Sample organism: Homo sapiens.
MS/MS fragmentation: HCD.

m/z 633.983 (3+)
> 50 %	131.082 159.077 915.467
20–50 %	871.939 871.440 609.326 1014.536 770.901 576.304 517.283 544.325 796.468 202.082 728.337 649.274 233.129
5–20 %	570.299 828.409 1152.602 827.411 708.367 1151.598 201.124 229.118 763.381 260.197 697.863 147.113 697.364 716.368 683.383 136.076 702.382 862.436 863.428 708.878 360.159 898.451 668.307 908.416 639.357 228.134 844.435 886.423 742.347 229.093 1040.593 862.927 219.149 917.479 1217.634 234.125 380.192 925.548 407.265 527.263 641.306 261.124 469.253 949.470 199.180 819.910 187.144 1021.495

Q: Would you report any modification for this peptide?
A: No, there is none to report.

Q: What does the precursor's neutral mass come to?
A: 1898.927 Da. Working: subtract the proton mass 1.00728 from the m/z, then multiply by 3.

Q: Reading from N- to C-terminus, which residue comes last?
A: K, lysine.

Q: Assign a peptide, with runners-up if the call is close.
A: SASNFELHVAQGDHFIK
Est. probability: 99%

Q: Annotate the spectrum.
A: 147.113 -> y1; 260.197 -> y2; 407.265 -> y3; 544.325 -> y4; 716.368 -> y6; 844.435 -> y7; 915.467 -> y8; 1014.536 -> y9; 1151.598 -> y10; 576.304 -> y10++; 697.364 -> y12++; 770.901 -> y13++; 871.440 -> y15++; 159.077 -> b2; 827.411 -> y7-NH3; 898.451 -> y8-NH3; 862.436 -> y15-H2O++; 862.927 -> y15-NH3++; 131.082 -> a2; 202.082 -> int. SN; 380.192 -> int. ELH; 527.263 -> int. FELH; 697.863 -> y12++ isotope; 828.409 -> y7-NH3 isotope; 863.428 -> y15-NH3++ isotope; 871.939 -> y15++ isotope; 1152.602 -> y10 isotope

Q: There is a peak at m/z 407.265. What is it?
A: Ion: y3. m/z: 407.265. Corresponds to the last 3 residues (FIK), charge 1+.

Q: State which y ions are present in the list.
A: y1, y2, y3, y4, y6, y7, y8, y9, y10, y12, y13 and y15.